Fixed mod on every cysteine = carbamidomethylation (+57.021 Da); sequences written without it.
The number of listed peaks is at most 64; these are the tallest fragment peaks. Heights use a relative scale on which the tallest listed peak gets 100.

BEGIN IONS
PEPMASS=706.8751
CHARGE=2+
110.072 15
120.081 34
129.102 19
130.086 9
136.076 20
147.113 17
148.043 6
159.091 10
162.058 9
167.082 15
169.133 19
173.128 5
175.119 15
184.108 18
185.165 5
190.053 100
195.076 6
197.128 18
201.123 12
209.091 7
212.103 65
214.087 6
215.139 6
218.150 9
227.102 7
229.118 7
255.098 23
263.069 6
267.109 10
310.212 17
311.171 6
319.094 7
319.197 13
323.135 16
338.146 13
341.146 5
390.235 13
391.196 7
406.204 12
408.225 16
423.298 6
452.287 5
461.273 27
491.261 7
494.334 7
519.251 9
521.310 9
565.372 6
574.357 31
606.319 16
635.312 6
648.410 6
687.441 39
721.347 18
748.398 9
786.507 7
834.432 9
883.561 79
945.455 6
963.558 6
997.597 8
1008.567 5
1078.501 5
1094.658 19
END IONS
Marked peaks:
- 147.113: y1
- 218.150: y2
- 319.197: y3
- 390.235: y4
- 461.273: y5
- 574.357: y6
- 687.441: y7
- 786.507: y8
- 883.561: y9
- 997.597: y10
- 1094.658: y11
- 190.053: b1
- 319.094: b2
- 129.102: y1-H2O
- 130.086: y1-NH3
- 201.123: y2-NH3
- 255.098: b2-CH4SO
- 162.058: a1
- 169.133: internal PV-CO
- 184.108: internal PN-CO
- 197.128: internal PV
- 209.091: internal EP-H2O
- 212.103: internal PN
- 227.102: internal EP
- 310.212: internal PVI
- 311.171: internal NPV
- 323.135: internal EPN-H2O
- 341.146: internal EPN
- 408.225: internal PNPV
- 423.298: internal PVII
- 494.334: internal PVIIA
- 521.310: internal PNPVI
- 565.372: internal PVIIAA
ID: [Acetyl]-M[Oxidation]EPNPVIIAATAK, high, 99%
Modified residues: acetylation on the N-terminus and oxidation on M1
Precursor mass error: -1.7 ppm
Bond coverage: 12 of 12
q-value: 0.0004
Neutral mass: 1411.736 Da
Residues the ladder does not order: none

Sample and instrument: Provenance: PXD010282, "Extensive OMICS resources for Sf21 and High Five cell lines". Species listed for the study: Spodoptera frugiperda and Trichoplusia ni. The sample: strain: Sf21; material: cells; extract: tryptic peptides, high pH reversed-phase prefractionated; method: MaxQuant Andromeda peak list, HCD FTMS. Digestion protease: trypsin. Fragment m/z values are singly charged equivalents where a charge could be assigned, and as recorded otherwise.